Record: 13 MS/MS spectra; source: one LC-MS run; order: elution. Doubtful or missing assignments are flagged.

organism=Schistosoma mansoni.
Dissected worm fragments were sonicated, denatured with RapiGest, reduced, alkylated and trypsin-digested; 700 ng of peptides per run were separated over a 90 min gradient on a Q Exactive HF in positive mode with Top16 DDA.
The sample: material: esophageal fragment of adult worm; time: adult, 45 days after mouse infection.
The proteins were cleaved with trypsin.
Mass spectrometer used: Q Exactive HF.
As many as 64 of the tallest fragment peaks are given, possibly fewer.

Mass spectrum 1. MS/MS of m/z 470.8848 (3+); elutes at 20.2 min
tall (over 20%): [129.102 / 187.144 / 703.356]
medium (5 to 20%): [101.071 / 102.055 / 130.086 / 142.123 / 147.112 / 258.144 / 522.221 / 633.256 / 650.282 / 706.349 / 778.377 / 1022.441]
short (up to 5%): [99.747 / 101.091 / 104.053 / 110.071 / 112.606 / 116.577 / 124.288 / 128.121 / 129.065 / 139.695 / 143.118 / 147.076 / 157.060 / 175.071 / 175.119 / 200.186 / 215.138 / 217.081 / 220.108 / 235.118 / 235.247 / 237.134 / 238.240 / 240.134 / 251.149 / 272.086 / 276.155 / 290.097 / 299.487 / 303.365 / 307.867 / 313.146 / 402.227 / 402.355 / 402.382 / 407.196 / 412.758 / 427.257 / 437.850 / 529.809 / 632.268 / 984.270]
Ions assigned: 147.112: y1+ +K | 276.155: y2+ +E | 407.196: y3+ +M | 522.221: y4+ +D | 650.282: y5+ +Q | 778.377: y6+ +K | 1022.441: y8+ +DE | 215.138: b2+ +TI | 129.102: y1-H2O+ | 130.086: y1-NH3+ | 258.144: y2-H2O+ | 632.268: y5-H2O+ | 633.256: y5-NH3+ | 187.144: a2+ | 147.076: int(SS-CO) | 157.060: int(SS-H2O) | 175.071: int(SS) | 272.086: int(SSD-H2O) | 290.097: int(SSD) | 101.071: Imm-Q | 102.055: Imm-E | 104.053: Imm-M
Sequence: TISSDEKQDMEK 0.99

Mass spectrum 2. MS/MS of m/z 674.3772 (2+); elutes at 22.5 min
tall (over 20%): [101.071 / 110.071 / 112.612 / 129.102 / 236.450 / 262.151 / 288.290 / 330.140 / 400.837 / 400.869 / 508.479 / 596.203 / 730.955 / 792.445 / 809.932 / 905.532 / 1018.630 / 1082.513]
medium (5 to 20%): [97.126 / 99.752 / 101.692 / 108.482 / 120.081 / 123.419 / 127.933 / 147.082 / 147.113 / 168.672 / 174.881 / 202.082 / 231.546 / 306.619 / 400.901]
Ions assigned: 147.113: y1+ +K | 792.445: y7+ | 905.532: y8+ +L | 202.082: b2+ +SN | 330.140: b3+ +Q | 129.102: y1-H2O+ | 101.071: Imm-Q | 110.071: Imm-H
Sequence: SNQILARPPSHK 0.90

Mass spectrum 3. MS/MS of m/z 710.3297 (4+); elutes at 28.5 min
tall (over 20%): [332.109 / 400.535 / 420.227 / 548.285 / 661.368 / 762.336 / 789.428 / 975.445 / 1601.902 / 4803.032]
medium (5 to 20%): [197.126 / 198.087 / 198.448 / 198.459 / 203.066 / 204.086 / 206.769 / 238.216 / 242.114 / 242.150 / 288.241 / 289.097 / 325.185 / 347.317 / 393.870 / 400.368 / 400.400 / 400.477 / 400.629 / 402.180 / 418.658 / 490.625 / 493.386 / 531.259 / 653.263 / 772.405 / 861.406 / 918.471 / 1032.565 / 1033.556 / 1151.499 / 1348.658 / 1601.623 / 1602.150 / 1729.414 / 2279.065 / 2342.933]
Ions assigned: 420.227: y3+ +C[+57.0215]IK | 548.285: y4+ +Q | 661.368: y5+ +I | 789.428: y6+ +Q | 918.471: y7+ +E | 1348.658: y11+ | 531.259: y4-NH3+ | 772.405: y6-NH3+ | 242.114: b3-H2O+ | 325.185: int(PVQ) | 402.180: int(IQC[+57.0215])
Sequence: TSAENNHSSPVQHTQSNTEQIQC[+57.0215]IK 0.90

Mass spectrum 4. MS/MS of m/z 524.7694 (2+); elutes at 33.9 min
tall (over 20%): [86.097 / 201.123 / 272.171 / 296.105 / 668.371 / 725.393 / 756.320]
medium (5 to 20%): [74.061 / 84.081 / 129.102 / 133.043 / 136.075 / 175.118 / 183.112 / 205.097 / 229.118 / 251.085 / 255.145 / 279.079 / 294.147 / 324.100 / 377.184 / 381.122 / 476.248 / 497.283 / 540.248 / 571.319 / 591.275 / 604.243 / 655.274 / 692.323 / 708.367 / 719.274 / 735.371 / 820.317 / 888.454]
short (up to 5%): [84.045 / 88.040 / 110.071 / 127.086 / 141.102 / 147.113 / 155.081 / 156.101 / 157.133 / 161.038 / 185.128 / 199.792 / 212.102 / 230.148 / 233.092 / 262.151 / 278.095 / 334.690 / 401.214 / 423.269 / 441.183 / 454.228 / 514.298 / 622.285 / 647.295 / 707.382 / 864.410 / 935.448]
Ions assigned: 147.113: y1+ +K | 622.285: y5+ | 735.371: y6+ +L | 864.410: y7+ +E | 935.448: y8+ +A | 185.128: b2+ +IA | 129.102: y1-H2O+ | 157.133: a2+ | 84.045: Imm-E-H2O | 84.081: Imm-K-NH3 | 86.097: Imm-L/I | 133.043: Imm-C(cam)
Sequence: IAELESC[+57.0215]VK 0.90
Likely interfering peptide: C[+57.0215]YGPGLEPR (2+), giving 175.118: y1+ | 272.171: y2+ | 324.100: b2+ | 381.122: b3+ | 401.214: y3+ | 514.298: y4+ | 571.319: y5+ | 668.371: y6+ | 725.393: y7+ | 888.454: y8+

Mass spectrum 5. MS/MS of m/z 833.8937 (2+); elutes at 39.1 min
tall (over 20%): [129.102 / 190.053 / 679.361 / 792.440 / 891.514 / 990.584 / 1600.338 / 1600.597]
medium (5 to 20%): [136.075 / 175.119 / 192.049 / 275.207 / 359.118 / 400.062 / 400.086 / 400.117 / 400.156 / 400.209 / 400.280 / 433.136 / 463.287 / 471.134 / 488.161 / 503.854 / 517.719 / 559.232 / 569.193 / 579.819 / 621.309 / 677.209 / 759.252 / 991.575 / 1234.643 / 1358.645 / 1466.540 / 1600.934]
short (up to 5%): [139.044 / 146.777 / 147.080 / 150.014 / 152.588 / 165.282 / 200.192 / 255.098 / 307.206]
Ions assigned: 275.207: y2+ +KK | 463.287: y4+ +ST | 679.361: y6+ +TD | 792.440: y7+ +L | 891.514: y8+ +V | 990.584: y9+ +V | 1234.643: y11+ +DE | 190.053: b1+ +[+42.0106]-M[+15.9949] | 433.136: b3+ +EN | 677.209: b5+ +DE | 129.102: y1-H2O+ | 255.098: b2-CH4SO+ | 759.252: b6-NH3+ | 359.118: int(END) | 488.161: int(ENDE)
Sequence: [+42.0106]-M[+15.9949]ENDEVVLTDSTKK 0.99

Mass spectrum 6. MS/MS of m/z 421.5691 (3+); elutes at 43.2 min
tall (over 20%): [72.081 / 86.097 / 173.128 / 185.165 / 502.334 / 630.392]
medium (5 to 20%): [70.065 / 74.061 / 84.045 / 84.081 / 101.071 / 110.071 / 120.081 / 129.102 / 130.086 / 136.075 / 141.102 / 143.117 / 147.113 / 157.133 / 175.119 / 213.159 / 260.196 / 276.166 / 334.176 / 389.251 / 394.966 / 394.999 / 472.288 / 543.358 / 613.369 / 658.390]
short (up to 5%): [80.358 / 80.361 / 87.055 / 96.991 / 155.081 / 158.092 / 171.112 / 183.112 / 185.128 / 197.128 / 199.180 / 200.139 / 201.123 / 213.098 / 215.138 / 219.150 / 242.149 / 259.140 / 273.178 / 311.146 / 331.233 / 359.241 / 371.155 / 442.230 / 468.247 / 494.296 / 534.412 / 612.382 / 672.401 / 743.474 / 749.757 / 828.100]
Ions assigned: 147.113: y1+ +K | 74.061: y1++ | 630.392: y5+ | 743.474: y6+ +L | 201.123: b2+ +SL | 129.102: y1-H2O+ | 130.086: y1-NH3+ | 612.382: y5-H2O+ | 613.369: y5-NH3+ | 183.112: b2-H2O+ | 173.128: a2+ | 84.045: Imm-E-H2O | 84.081: Imm-K-NH3 | 86.097: Imm-L/I | 101.071: Imm-Q | 120.081: Imm-F
Sequence: SLGDFLLLQEK 0.65 / other 0.35

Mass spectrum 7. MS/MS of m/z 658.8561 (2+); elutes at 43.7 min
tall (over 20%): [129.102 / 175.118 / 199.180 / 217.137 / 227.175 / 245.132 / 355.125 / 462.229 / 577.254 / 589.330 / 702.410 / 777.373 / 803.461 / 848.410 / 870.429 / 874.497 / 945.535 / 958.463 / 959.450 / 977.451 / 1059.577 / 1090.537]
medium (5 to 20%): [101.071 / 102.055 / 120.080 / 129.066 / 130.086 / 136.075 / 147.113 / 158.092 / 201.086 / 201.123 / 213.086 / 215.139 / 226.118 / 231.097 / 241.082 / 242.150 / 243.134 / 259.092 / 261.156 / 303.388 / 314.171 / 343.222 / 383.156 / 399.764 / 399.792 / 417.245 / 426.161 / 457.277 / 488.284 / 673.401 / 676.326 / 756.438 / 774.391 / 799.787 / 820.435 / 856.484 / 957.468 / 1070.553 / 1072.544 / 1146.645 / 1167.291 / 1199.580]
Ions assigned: 147.113: y1+ +K | 261.156: y2+ +N | 462.229: y4+ +SN | 577.254: y5+ +D | 676.326: y6+ +V | 777.373: y7+ +T | 848.410: y8+ +A | 977.451: y9+ +E | 1090.537: y10+ +I | 227.175: b2+ +LL | 129.102: y1-H2O+ | 130.086: y1-NH3+ | 959.450: y9-H2O+ | 199.180: a2+ | 314.171: int(IEA) | 102.055: Imm-E
Sequence: LLIEATVDSNNK 0.99
Likely interfering peptide: EENAATLTALER (2+), giving 175.118: y1+ | 259.092: b2+ | 417.245: y3+ | 488.284: y4+ | 589.330: y5+ | 702.410: y6+ | 803.461: y7+ | 874.497: y8+ | 945.535: y9+ | 1059.577: y10+

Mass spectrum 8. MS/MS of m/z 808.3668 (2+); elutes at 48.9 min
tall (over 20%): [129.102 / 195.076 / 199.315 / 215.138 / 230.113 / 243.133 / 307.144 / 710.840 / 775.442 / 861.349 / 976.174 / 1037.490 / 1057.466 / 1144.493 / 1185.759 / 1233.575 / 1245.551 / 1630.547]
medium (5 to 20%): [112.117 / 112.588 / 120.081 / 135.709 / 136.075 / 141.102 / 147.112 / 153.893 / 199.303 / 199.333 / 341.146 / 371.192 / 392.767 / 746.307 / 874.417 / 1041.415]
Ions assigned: 147.112: y1+ +K | 307.144: y2+ +C[+57.0215] | 746.307: y5+ +EFY | 861.349: y6+ +D | 1057.466: y8+ +PV | 1144.493: y9+ +S | 1245.551: y10+ +T | 243.133: b2+ +IE | 371.192: b3+ +Q | 129.102: y1-H2O+ | 215.138: a2+ | 120.081: Imm-F | 136.075: Imm-Y
Sequence: IEQTSPVDEFYC[+57.0215]K 0.99

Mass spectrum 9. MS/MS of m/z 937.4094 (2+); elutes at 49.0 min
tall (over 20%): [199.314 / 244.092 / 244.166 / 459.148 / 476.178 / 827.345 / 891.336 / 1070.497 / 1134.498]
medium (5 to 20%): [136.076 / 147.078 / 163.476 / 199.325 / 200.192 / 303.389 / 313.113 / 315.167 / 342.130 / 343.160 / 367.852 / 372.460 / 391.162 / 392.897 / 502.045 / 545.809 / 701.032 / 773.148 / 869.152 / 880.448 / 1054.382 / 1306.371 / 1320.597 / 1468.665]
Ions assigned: 244.166: y2+ +PK | 1134.498: y10+ | 244.092: b3+ +GGE | 343.160: b4+ +V | 1070.497: y10-CH4SO+ | 1320.597: y12-CH4SO+ | 315.167: a4+ | 342.130: int(PED) | 136.076: Imm-Y
Sequence: GGEVFSYPEDSM[+15.9949]VTDPK 0.90

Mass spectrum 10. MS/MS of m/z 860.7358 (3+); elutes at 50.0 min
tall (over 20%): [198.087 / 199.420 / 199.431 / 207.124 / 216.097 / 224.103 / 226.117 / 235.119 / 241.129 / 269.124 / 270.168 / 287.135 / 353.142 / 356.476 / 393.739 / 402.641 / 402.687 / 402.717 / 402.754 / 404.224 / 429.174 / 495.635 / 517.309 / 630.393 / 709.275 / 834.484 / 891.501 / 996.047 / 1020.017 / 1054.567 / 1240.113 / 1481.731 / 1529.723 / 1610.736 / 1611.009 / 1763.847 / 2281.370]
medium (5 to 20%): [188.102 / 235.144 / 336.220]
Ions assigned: 404.224: y4+ | 517.309: y5+ +L | 630.393: y6+ +I | 834.484: y8+ +GF | 891.501: y9+ +G | 1054.567: y10+ +Y | 216.097: b3+ +AGS | 287.135: b4+ +A | 198.087: b3-H2O+ | 269.124: b4-H2O+ | 188.102: a3+ | 709.275: int(PHTDEE)
Sequence: AGSAQTSSQPHTDEEYGGFILAGTR 0.90

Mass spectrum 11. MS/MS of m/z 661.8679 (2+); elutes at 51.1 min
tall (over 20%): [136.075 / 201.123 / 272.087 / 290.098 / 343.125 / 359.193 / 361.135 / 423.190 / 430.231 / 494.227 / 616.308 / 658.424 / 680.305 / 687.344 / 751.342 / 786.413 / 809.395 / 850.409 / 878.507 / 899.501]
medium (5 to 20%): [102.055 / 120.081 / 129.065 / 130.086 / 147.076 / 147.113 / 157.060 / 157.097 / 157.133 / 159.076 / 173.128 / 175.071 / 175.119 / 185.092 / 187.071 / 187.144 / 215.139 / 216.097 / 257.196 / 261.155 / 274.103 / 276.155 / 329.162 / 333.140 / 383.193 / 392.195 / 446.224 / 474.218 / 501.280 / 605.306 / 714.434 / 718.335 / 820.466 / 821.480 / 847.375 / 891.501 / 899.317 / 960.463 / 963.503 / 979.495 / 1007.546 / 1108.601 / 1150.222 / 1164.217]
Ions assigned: 175.119: y1+ +R | 658.424: y6+ | 821.480: y7+ +Y | 878.507: y8+ +G | 1007.546: y9+ +E | 1108.601: y10+ +T | 215.139: b2+ +IT | 187.144: a2+ | 102.055: Imm-E | 136.075: Imm-Y
Sequence: ITTEGYVVTLAR 0.90
Likely interfering peptide: SSDAIVAWAM[+15.9949]EK (2+), giving 147.113: y1+ | 175.071: b2+ | 276.155: y2+ | 290.098: b3+ | 361.135: b4+ | 423.190: y3+ | 474.218: b5+ | 494.227: y4+ | 680.305: y5+ | 751.342: y6+ | 850.409: y7+

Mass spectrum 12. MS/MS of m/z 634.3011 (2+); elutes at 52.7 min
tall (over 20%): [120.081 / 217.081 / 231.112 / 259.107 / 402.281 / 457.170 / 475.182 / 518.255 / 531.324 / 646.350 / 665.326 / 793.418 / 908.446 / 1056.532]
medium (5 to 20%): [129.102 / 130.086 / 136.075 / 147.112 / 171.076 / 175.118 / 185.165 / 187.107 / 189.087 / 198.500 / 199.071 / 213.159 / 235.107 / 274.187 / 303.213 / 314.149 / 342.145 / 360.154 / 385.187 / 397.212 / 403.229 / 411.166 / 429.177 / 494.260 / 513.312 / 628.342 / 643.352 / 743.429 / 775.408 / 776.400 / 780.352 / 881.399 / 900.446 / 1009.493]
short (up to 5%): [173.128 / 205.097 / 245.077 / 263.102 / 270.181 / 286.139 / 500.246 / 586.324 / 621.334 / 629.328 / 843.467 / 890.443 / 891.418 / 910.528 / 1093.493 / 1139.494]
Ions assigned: 147.112: y1+ +K | 303.213: y2+ +R | 402.281: y3+ +V | 531.324: y4+ +E | 646.350: y5+ +D | 793.418: y6+ +F | 397.212: y6++ | 908.446: y7+ +D | 1009.493: y8+ +T | 259.107: b2+ +[-17.0265]-QF | 360.154: b3+ +T | 475.182: b4+ +D | 129.102: y1-H2O+ | 130.086: y1-NH3+ | 513.312: y4-H2O+ | 628.342: y5-H2O+ | 629.328: y5-NH3+ | 775.408: y6-H2O+ | 890.443: y7-H2O+ | 891.418: y7-NH3+ | 342.145: b3-H2O+ | 457.170: b4-H2O+ | 231.112: a2+ | 189.087: int(TD-CO) | 199.071: int(TD-H2O) | 217.081: int(TD) | 235.107: int(DF-CO) | 245.077: int(DE) | 263.102: int(DF) | 500.246: int(DEVR) | 120.081: Imm-F
Sequence: [-17.0265]-QFTDFDEVRK 0.99

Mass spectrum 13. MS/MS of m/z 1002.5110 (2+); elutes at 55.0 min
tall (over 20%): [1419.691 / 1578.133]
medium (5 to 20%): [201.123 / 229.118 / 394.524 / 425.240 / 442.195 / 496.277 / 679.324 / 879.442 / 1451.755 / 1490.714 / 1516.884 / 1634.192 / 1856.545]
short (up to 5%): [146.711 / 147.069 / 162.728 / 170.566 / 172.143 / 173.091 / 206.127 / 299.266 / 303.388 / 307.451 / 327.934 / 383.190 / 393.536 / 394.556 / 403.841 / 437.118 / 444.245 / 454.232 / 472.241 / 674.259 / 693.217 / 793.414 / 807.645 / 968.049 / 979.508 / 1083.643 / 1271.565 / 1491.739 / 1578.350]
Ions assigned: 679.324: y6+ | 879.442: y8+ +SI | 1419.691: y13+ | 229.118: b2+ +DI | 425.240: b4-H2O+ | 496.277: b5-H2O+ | 201.123: a2+ | 173.091: int(TA) | 442.195: int(PSQE)
Sequence: DILTAAPSQEVSITNETSK 0.90